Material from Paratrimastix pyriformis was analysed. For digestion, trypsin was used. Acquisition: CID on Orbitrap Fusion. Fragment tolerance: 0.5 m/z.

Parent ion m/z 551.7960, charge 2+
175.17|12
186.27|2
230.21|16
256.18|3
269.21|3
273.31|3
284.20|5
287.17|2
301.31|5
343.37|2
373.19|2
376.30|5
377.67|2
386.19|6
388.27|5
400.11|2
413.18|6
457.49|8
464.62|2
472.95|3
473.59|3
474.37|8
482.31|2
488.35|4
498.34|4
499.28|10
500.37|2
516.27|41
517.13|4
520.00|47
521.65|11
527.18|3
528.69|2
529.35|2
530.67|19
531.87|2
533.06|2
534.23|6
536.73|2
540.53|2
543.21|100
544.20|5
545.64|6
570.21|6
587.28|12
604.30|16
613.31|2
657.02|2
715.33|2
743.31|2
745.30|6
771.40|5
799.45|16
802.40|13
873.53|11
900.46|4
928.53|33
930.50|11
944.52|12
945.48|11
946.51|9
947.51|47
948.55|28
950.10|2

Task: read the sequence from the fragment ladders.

Precursor: m/z 551.7960; charge: 2+; neutral mass: 1101.577 Da.

For the y series, read from the C-terminus and start from water plus a proton (19.018):
y1 175.17: +156.15 = R
y? 587.28: +412.11 = a gap of unknown composition
y? 715.33: +128.05 = Q
y? 802.40: +87.07 = S
MH+ minus the last y ion: 300.18 = A with the terminal +229.16

b series, N-terminal residue first, counted from a proton (1.007):
b1 301.31: +300.30 = A with the terminal +229.16
b2 388.27: +86.96 = S
b3 516.27: +128.00 = Q
b4 613.31: +97.04 = P
b5 799.45: +186.14 = W
b6 928.53: +129.08 = E
Final b -> MH+ less water: 156.04 = R

Match = [TMT6plex]-ASQPWER, mass (calc.) = 1101.577 Da.

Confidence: very strong, 99%
What each peak is: y1 at 175.17; a1 at 273.31; y2-NH3 at 287.17; b1 at 301.31; b2 at 388.27; a3 at 488.35; b3-H2O at 498.34; b3-NH3 at 499.28; b3-NH3 13C at 500.37; b3 at 516.27; b3 13C at 517.13; parent-H2O++ at 543.21; y4-NH3 at 570.21; y4 at 587.28; b4 at 613.31; y5 at 715.33; a5 at 771.40; b5 at 799.45; y6 at 802.40; a6 at 900.46; b6 at 928.53